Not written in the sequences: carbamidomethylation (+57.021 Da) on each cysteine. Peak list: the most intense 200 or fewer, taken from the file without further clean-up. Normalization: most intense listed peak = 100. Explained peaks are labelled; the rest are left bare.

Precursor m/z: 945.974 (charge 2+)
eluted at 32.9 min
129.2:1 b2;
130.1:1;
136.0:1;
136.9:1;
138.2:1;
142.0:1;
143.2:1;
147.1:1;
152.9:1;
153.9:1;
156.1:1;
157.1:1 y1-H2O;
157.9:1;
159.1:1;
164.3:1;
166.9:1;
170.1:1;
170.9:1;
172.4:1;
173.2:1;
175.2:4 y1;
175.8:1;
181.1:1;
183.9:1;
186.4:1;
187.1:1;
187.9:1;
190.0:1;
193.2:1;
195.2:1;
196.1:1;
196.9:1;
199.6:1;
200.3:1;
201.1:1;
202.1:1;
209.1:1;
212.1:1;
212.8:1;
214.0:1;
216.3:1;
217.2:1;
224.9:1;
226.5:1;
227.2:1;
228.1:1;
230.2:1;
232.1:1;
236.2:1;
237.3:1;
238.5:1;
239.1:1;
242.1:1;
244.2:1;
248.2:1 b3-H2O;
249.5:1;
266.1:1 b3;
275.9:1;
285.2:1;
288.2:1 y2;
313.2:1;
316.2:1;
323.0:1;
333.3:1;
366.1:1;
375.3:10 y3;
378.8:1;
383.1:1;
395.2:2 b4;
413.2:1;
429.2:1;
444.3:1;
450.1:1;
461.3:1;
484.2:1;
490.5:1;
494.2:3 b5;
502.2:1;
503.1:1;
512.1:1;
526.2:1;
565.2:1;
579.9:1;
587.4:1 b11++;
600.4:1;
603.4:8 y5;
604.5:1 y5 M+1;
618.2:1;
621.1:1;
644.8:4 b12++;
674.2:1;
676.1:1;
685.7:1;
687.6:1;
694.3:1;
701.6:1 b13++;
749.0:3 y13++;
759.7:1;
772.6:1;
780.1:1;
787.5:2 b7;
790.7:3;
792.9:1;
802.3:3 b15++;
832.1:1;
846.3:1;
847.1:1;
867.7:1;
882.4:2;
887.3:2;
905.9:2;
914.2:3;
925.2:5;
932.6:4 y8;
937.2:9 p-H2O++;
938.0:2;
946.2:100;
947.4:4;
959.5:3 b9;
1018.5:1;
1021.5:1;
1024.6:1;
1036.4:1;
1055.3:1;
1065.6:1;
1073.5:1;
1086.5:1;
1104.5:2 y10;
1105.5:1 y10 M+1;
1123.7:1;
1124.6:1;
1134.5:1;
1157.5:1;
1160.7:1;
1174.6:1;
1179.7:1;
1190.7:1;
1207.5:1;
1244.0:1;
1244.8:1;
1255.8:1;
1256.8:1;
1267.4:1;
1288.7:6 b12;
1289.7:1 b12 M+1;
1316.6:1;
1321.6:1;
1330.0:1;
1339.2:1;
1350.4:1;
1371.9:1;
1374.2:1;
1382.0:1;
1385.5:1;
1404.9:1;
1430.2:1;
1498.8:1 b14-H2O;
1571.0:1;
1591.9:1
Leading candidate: AGHEVHRGDLTDLDSLR, probability 99%
Theoretical neutral mass: 1889.9344 Da | Matched intensity: 27% | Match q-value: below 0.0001 | Protein match: NAD-dependent epimerase/dehydratase (MSMEG_3470, A0QXY6) | Protein positions: 43-59 | Precursor neutral mass: 1889.933 Da

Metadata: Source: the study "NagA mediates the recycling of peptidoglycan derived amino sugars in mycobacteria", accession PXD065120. Species of origin: Mycolicibacterium smegmatis. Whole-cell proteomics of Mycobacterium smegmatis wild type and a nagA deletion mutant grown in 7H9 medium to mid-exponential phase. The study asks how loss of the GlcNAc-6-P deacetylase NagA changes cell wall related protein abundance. Experimental condition: material: whole cells; medium: Middlebrook 7H9; time: mid-exponential phase (OD600 0.8); genotype: wild type. The enzyme used for digestion was trypsin. The instrument used was Orbitrap Fusion. Fragments were measured at unit resolution, so match them within 0.5 m/z.